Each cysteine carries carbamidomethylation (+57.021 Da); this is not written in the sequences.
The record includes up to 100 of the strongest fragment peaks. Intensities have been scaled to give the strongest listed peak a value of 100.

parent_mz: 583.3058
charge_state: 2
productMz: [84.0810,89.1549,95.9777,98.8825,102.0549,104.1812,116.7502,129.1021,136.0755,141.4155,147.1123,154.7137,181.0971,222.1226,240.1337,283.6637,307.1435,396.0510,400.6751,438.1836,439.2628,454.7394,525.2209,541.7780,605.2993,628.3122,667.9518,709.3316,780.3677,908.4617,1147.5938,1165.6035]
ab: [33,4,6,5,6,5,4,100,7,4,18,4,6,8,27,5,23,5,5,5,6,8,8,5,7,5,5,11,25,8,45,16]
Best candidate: EKKAALSMCK [high, 99%]
PTMs: only the fixed ones; Formula: C48H88N14O15S2; Monoisotopic mass: 1164.5995 Da; Precursor error: -2.1 ppm; Explained intensity: 69%; Source protein: Prostaglandin-H2 D-isomerase (PTGDS, P41222); Taxon: Homo sapiens
Fragment matches: 84.08 (imm. K-NH3), 102.05 (a1), 129.10 (y1-H2O), 147.11 (y1), 240.13 (b2-H2O), 307.14 (y2), 438.18 (y3), 439.26 (b4-H2O), 454.74 (y8 2+), 525.22 (y4), 709.33 (y6), 780.37 (y7), 908.46 (y8), 1165.60 (parent)

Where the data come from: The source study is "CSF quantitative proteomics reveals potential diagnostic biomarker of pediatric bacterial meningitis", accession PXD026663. Sample: Homo sapiens. The sample: material: cerebrospinal fluid. enzyme=trypsin. Instrument used: Q Exactive. Fragment peaks have been charge-reduced to 1+ wherever their charge could be determined.